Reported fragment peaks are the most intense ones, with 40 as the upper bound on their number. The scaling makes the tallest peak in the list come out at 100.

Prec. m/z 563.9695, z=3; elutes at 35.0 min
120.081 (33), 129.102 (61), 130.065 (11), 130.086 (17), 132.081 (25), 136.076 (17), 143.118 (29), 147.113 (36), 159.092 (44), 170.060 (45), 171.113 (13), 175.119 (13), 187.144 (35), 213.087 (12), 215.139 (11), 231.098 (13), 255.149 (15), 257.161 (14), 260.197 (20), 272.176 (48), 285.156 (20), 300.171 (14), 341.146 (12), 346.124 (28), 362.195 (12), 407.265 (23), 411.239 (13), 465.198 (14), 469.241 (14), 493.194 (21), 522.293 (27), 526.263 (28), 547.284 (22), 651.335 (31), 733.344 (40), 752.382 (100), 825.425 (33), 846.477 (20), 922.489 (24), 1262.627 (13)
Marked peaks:
ion	m/z
y(1)	147.113
y(2)	260.197
y(3)	407.265
y(4)	522.293
y(5)	651.335
y(6)	752.382
y(8)	922.489
y(12)	1262.627
b(2)	300.171
b(8)	825.425
y(1)-H2O	129.102
y(1)-NH3	130.086
b(3)-NH3	411.239
a(2)	272.176
int(GL-CO)	143.118
int(GL)	171.113
int(LT-CO)	187.144
int(PD)	213.087
int(LT)	215.139
int(TE)	231.098
int(PDGA)	341.146
int(TED)	346.124
int(TEDF)	493.194
imm(F)	120.081
imm(W)	159.092
Matches: {"WIKPDGAGLTEDFIK": "high, 99%"}
Theoretical neutral mass: 1688.8774 Da
Mass error: +5.5 ppm
Explained intensity: 70%
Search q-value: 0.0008
Termini: one end was not made by the enzyme
Residues whose order the peaks leave open: W1-I2, P4-A7

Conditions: The sample: organism: SEM1b microbial consortium (Ruminiclostridium thermocellum, Coprothermobacter proteolyticus, Methanothermobacter thermautotrophicus and others); material: cells from culture; medium: spruce cellulose medium; time: 38 h. Cleaved with trypsin. Peptides were fragmented with HCD and the spectra were recorded on Q Exactive.